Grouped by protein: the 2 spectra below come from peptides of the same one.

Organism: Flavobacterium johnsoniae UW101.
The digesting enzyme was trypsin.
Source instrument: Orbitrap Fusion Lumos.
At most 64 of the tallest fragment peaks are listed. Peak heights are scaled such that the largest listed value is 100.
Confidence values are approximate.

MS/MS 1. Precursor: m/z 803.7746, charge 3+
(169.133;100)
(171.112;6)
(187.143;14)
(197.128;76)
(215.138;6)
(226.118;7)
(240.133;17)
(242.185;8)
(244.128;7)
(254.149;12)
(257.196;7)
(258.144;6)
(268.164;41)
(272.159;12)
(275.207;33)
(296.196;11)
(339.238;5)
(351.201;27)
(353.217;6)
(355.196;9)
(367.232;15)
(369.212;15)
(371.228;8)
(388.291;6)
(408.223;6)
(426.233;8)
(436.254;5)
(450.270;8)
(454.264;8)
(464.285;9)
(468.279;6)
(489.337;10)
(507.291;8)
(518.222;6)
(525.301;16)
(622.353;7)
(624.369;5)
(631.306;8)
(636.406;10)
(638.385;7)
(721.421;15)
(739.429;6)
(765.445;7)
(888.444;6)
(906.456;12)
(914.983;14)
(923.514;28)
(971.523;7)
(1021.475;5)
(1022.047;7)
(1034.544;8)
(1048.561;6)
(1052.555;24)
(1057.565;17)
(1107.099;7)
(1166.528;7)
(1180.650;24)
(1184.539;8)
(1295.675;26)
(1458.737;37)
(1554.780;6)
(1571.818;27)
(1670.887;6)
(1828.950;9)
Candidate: VPVATIGTVLYDKEGTEFTIKK, almost certain, 99%
Peaks accounted for: a2 (169.133) | internal VA (171.112) | internal TI-CO (187.143) | b2 (197.128) | internal TI (215.138) | internal KE-H2O (240.133) | internal IK (242.185) | internal DK (244.128) | internal VAT-H2O (254.149) | y2-H2O (257.196) | internal KE (258.144) | internal PVA (268.164) | internal VAT (272.159) | y2 (275.207) | b3 (296.196) | a4 (339.238) | b4 (367.232) | internal PVAT (369.212) | internal IGTV (371.228) | y3 (388.291) | b5-H2O (450.270) | b5 (468.279) | y4 (489.337) | y5 (636.406) | b7 (638.385) | b8-H2O (721.421) | b8 (739.429) | y6 (765.445) | y16++ (914.983) | y8 (923.514) | y17++ (971.523) | y18++ (1022.047) | y9-H2O (1034.544) | y19-H2O++ (1048.561) | y9 (1052.555) | y19++ (1057.565) | y20++ (1107.099) | y10 (1180.650) | y11 (1295.675) | y12 (1458.737) | y13-NH3 (1554.780) | y13 (1571.818) | y14 (1670.887) | y16 (1828.950)

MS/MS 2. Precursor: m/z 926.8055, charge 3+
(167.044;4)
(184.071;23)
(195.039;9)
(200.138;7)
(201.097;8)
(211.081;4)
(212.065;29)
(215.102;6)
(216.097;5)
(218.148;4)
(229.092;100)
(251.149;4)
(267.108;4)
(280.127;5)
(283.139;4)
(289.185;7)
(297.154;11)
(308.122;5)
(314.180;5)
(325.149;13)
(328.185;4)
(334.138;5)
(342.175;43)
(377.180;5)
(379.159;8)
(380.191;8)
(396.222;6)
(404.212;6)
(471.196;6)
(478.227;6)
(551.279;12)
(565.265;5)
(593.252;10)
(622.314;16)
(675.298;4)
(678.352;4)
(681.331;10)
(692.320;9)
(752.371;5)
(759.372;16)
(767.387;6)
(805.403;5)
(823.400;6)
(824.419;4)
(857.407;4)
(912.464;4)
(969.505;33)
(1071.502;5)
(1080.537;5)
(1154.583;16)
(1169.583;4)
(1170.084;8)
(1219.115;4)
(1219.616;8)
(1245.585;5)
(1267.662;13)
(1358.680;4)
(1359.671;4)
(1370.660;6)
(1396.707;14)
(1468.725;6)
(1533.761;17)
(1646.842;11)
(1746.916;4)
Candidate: NNIVDVTNYVLHELGQPLHAFDAAK, almost certain, 99%
Peaks accounted for: y2-H2O (200.138) | a2 (201.097) | b2-H2O (211.081) | b2-NH3 (212.065) | internal VD (215.102) | internal TN (216.097) | y2 (218.148) | b2 (229.092) | internal LH (251.149) | internal HE (267.108) | internal GQP (283.139) | y3 (289.185) | a3 (314.180) | b3-NH3 (325.149) | internal IVD (328.185) | internal AFD (334.138) | b3 (342.175) | internal NYV (377.180) | internal TNY (379.159) | y7++ (380.191) | internal LGQP (396.222) | y4 (404.212) | internal HAFD (471.196) | internal VTNY (478.227) | y5 (551.279) | y6 (622.314) | internal PLHAFD (681.331) | y7 (759.372) | y14++ (767.387) | y9 (969.505) | y10-NH3 (1080.537) | y11 (1154.583) | y21++ (1169.583) | y21++ M+1 (1170.084) | y22++ (1219.115) | y22++ M+1 (1219.616) | y12 (1267.662) | y13 (1396.707) | y14 (1533.761) | y15 (1646.842)

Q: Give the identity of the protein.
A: Phenylalanine--tRNA ligase beta subunit (pheT, A5FFM8).

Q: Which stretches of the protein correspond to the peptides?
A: VPVATIGTVLYDKEGTEFTIKK (93-114), NNIVDVTNYVLHELGQPLHAFDAAK (260-284).

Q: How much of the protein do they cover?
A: 47 of the 806 residues, or 6%.